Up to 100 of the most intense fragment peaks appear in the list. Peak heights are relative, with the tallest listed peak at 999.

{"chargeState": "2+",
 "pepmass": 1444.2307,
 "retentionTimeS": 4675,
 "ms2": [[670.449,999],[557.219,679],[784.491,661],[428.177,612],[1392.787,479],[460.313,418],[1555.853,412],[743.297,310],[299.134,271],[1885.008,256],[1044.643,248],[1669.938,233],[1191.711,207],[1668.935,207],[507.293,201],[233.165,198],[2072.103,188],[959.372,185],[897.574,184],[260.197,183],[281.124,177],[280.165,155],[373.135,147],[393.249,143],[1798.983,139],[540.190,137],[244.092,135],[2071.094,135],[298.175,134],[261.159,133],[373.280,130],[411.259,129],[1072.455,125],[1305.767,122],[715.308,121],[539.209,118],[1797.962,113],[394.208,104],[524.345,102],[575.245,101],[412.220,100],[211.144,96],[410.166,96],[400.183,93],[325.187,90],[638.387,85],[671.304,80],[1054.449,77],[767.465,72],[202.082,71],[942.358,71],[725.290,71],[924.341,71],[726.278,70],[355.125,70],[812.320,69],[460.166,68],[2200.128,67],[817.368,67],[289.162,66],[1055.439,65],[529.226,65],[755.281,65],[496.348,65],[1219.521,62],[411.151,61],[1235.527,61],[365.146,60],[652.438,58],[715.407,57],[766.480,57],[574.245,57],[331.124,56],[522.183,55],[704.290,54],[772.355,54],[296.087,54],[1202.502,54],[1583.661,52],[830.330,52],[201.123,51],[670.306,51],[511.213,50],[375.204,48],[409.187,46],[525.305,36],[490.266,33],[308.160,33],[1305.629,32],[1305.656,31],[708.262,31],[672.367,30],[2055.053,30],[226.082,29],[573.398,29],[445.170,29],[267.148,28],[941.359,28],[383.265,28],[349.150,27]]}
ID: IFPSNEEWSELYSNFFINPLSLLK (prob. 0.99)
Formula: C138H199N29O39
Matched intensity: 73%
From protein: Short chain dehydrogenase (VSAL_p840_70, B6ET41)
Taxon: Aliivibrio salmonicida
Measured neutral mass: 2886.447 Da
Peak annotations: int LS 201.12; int SN 202.08; int PL 211.14; int NE-18 226.08; a2 233.17; int NE 244.09; y2 260.20; b2 261.16; int PLS-18 280.17; int PSN-18 281.12; int PLS 298.18; int PSN 299.13; int INP 325.19; int SNE 331.12; int SNF 349.15; int NEE-18 355.13; int YSN 365.15; int NEE 373.14; y3 373.28; int FIN 375.20; int NFF 409.19; int PLSL 411.26; int NPLS 412.22; int PSNE 428.18; int EEW 445.17; int SNEE 460.17; y4 460.31; int PLSLL 524.35; int PSNEE 557.22; y5 573.40; y6-18 652.44; y6 670.45; b6-17 671.30; int PSNEEW 743.30; y7-18 766.48; y7-17 767.47; y7 784.49; b7 817.37; y8 897.57; y9 1044.64; y10 1191.71; b10-17 1202.50; b10 1219.52; y22-17^2 1305.63; y12 1392.79; y13 1555.85; y14 1668.94; y14 13C 1669.94; y15 1797.96; y16 1885.01; y17 2071.09; y17 13C 2072.10; y18 2200.13

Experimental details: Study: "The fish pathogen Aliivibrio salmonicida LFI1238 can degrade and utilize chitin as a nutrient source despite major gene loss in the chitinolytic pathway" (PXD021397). In terms of species, the sample is from Aliivibrio salmonicida LFI1238. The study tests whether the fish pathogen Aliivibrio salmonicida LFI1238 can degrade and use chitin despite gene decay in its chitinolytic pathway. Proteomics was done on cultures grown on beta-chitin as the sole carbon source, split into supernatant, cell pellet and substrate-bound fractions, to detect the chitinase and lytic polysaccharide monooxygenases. Protease: trypsin. Note that the data were acquired on Q Exactive with HCD fragmentation.